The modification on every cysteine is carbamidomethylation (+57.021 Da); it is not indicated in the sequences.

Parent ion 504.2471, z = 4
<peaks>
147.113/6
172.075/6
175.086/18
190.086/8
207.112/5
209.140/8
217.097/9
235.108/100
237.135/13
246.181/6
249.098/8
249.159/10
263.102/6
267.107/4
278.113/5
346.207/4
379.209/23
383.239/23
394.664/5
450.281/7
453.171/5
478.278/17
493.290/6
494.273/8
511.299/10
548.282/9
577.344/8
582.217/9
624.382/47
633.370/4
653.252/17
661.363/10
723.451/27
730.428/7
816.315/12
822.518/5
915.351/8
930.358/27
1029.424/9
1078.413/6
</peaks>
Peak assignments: 147.113 is y1 | 246.181 is y2 | 383.239 is y3 | 511.299 is y4 | 624.382 is y5 | 723.451 is y6 | 822.518 is y7 | 263.102 is b2 | 915.351 is b8 | 1078.413 is b9 | 493.290 is y4-H2O | 494.273 is y4-NH3 | 235.108 is a2 | 209.140 is int HV-CO | 237.135 is int HV | 249.098 is int EH-H2O | 267.107 is int EH | 278.113 is int YN | 379.209 is int LQH | 453.171 is int GEEH | 478.278 is int VLQH
Top hit: DFGEEHEAYNVVLQHVK, near certain
Chemical formula: C90H132N24O29 | Error: +0.0 ppm | Share of listed intensity explained: 65% | Backbone bonds with an ion: 10 of 16 | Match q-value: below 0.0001 | Residues whose order the peaks leave open: D1-F2, G3-A8

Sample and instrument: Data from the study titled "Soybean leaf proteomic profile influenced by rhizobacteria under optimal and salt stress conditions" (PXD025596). Sample: Glycine max. Conditions of this sample: material: leaf; setting: growth chamber, vermiculite; time: 28 days after planting. Protein cleavage by trypsin. MS instrument: Q Exactive HF.